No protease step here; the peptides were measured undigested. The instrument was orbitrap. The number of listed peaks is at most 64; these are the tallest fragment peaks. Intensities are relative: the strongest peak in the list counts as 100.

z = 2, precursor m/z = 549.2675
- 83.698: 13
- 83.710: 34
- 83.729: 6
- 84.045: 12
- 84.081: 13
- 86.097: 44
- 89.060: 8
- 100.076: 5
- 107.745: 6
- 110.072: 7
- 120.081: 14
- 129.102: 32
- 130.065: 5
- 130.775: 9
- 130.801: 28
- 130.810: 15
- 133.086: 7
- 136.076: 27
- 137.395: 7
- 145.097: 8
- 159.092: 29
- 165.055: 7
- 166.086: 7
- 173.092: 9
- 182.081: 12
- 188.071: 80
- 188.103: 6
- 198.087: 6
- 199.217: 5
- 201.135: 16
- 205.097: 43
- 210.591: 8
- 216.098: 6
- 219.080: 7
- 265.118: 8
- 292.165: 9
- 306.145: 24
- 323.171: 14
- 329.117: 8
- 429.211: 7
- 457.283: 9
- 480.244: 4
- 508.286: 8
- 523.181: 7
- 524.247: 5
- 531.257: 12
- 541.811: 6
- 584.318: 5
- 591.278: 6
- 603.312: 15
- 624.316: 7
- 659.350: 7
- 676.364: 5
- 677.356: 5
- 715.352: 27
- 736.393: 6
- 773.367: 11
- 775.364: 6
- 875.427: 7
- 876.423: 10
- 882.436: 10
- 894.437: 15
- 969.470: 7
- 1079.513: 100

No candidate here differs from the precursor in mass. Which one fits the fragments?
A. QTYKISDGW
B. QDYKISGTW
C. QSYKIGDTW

C

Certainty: almost certain, 99%
Ion assignments: imm(L/I) at 86.10, y1 at 205.10, imm(W) at 159.09, imm(Y) at 136.08, y2 at 306.15, b5-17 at 603.31, imm(K-17) at 84.08, imm(Q-17) at 84.05, y7 at 882.44, b8-18 at 875.43, b6-18 at 659.35, y8 at 969.47, b7-17 at 775.36, b2-18 at 198.09, b2 at 216.10, a2 at 188.10, y5 at 591.28, b6 at 677.36